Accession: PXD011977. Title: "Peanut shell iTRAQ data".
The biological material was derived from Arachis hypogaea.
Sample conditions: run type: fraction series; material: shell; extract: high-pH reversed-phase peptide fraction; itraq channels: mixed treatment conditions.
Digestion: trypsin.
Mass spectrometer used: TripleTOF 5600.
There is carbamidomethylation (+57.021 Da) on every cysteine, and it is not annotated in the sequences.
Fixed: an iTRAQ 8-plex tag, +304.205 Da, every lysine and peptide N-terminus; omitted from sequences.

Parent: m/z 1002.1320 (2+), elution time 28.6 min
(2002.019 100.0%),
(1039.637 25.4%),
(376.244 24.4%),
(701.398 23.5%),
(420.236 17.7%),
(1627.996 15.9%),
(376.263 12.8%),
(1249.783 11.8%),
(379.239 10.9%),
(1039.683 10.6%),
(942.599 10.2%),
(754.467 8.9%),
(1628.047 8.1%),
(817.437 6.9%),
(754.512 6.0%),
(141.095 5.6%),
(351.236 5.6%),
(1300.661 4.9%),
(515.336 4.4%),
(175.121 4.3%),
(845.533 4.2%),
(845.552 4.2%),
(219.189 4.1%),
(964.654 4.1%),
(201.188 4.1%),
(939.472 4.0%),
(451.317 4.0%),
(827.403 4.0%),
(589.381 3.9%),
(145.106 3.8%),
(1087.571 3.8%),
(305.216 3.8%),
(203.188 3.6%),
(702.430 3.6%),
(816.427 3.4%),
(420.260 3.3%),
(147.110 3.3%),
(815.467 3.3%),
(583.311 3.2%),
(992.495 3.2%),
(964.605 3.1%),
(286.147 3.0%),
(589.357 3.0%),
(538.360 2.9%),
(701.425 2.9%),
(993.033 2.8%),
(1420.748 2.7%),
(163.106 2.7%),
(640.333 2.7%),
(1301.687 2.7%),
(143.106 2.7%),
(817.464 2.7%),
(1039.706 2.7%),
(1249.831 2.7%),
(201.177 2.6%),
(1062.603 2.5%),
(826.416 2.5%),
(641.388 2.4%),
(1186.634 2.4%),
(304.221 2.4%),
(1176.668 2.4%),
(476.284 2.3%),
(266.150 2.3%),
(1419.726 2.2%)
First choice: APPAIPLPPPPLSK
Posterior probability: 99%
Modified residues: only the fixed ones
Molecular formula: C82[13C]14H159N21[15N]2O22
Monoisotopic mass: 2002.2440 Da
Explained intensity: 26%
Cleavages seen: 8 of 13
Residues the ladder does not order: P2-A4, P6-L7, P10-L12
Fragment ions: {"y7": 1039.637, "b1": 376.244, "y13": 1627.996, "y9": 1249.783, "y6": 942.599, "b5": 754.467, "y5": 845.533, "y1": 451.317, "b7": 964.605, "y2": 538.360, "b4": 641.388, "int(PPAIP)": 476.284, "int(PPA)": 266.150}